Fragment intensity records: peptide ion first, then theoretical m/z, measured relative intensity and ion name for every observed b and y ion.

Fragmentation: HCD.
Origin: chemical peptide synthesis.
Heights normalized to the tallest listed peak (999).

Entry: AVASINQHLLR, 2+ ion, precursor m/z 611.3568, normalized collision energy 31
171.113	579	b2
175.119	170	y1
242.150	203	b3
288.203	146	y2
329.182	146	b4
390.727	103	y6 2+
401.287	131	y3
447.269	154	y7 2+
490.785	367	y8 2+
526.304	728	y9 2+
538.346	278	y4
575.838	120	y10 2+
666.405	219	y5
780.448	804	y6
821.426	39	b8
893.532	329	y7
934.510	41	b9
980.564	581	y8
1047.595	22	b10
1051.601	999	y9

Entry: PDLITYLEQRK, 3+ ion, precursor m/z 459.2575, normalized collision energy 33
147.113	53	y1
152.111	3	y2 2+
213.087	562	b2
216.140	30	y3 2+
280.661	33	y4 2+
303.214	54	y2
326.171	564	b3
337.203	172	y5 2+
418.735	144	y6 2+
431.272	508	y3
439.255	176	b4
469.259	340	y7 2+
525.801	243	y8 2+
540.303	165	b5
560.315	999	y4
582.343	125	y9 2+
615.330	5	b10 2+
639.856	238	y10 2+
673.399	709	y5
703.366	69	b6
836.462	363	y6
937.510	579	y7
1050.594	91	y8

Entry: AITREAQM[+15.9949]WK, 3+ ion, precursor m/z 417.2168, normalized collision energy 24
147.113	19	y1
185.128	56	b2
286.164	3	b5 2+
333.192	14	y2
480.228	14	y3
482.737	20	y7 2+
533.261	999	y8 2+
589.803	149	y9 2+
608.286	6	y4
642.357	4	b6
808.366	8	y6

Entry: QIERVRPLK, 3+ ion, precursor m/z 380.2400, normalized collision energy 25
147.113	357	y1
260.197	31	y2
306.713	35	y5 2+
357.250	106	y3
384.764	240	y6 2+
391.735	72	b6 2+
449.285	669	y7 2+
496.804	999	b8 2+
505.827	536	y8 2+
612.419	46	y5

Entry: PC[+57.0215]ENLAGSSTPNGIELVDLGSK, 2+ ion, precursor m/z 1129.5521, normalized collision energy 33
147.113	176	y1
234.145	187	y2
258.091	916	b2
291.166	397	y3
387.133	738	b3
404.250	601	y4
501.176	851	b4
519.277	824	y5
614.260	563	b5
618.346	357	y6
685.297	320	b6
731.430	301	y7
829.351	214	b8
860.472	207	y8
1030.578	273	y10
1241.674	999	y12
1342.721	156	y13
1429.753	152	y14
1516.785	139	y15
1573.807	428	y16
1644.844	250	y17

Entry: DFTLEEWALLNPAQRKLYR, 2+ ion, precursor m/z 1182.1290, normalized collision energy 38
175.119	700	y1
263.103	622	b2
338.182	145	y2
364.150	999	b3
451.266	152	y3
477.234	166	b4
573.331	74	y9 2+
579.361	270	y4
606.277	201	b5
629.873	84	y10 2+
686.415	98	y11 2+
721.933	76	y12 2+
735.320	157	b6
735.462	35	y5
814.973	342	y13 2+
879.494	210	y14 2+
921.399	81	b7
944.015	36	y15 2+
992.436	135	b8
1000.557	50	y16 2+
1013.541	16	b17 2+
1031.611	151	y8
1051.081	39	y17 2+
1105.520	26	b9
1124.615	314	y18 2+
1145.654	84	y9
1258.738	60	y10
1371.822	31	y11

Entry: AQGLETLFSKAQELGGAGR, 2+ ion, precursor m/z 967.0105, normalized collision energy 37
175.119	135	y1
200.103	440	b2
232.140	52	y2
257.124	747	b3
303.178	26	y3
360.199	96	y4
370.208	107	b4
417.220	297	y5
493.773	45	y10 2+
499.251	44	b5
530.305	367	y6
537.289	52	y11 2+
600.299	56	b6
610.823	43	y12 2+
659.347	186	y7
667.365	56	y13 2+
713.383	30	b7
717.889	44	y14 2+
782.410	36	y15 2+
787.406	271	y8
787.415	271	b15 2+
858.443	719	y9
867.463	55	y17 2+
986.538	386	y10
1073.570	846	y11
1146.615	20	b11
1220.638	999	y12
1333.722	366	y13
1434.770	395	y14
1563.812	282	y15
1676.897	28	y16
1733.918	121	y17

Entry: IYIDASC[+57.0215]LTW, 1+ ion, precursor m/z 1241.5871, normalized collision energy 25
277.155	151	b2
306.145	122	y2
505.266	97	b4
576.303	304	b5
579.260	238	y4
663.335	276	b6
666.292	141	y5
737.329	87	y6
823.365	999	b7
852.356	86	y7
936.450	736	b8
965.440	171	y8
1037.497	637	b9